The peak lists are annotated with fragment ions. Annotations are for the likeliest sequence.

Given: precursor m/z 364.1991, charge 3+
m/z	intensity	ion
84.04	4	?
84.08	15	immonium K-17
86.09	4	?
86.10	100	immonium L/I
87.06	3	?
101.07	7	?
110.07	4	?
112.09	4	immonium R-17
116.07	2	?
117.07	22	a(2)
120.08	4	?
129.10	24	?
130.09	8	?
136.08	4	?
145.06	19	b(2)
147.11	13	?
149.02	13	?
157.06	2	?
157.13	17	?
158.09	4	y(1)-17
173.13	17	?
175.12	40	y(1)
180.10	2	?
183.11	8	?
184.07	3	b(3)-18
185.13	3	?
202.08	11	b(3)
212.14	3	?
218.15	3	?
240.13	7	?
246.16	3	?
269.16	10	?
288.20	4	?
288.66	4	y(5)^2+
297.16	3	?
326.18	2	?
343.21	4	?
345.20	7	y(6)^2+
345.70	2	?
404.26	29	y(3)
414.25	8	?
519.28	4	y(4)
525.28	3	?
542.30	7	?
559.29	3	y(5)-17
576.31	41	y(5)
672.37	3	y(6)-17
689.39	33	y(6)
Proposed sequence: SGGSILGDKTR (confidence 99%)
PTMs: none; Molecular formula: C44H79N15O17; Monoisotopic mass: 1089.5778 Da; Intensity explained: 64%; Backbone bonds with an ion: 7 of 10; Observed mass: 1089.575 Da; Order not fixed by the main ion series: S1-G2, S4-I5, K9-T10

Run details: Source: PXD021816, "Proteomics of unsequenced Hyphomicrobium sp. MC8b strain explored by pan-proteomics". The specimen is from Hyphomicrobium sp. MC8b. The enzyme used for digestion was trypsin. Spectra from Q Exactive HF.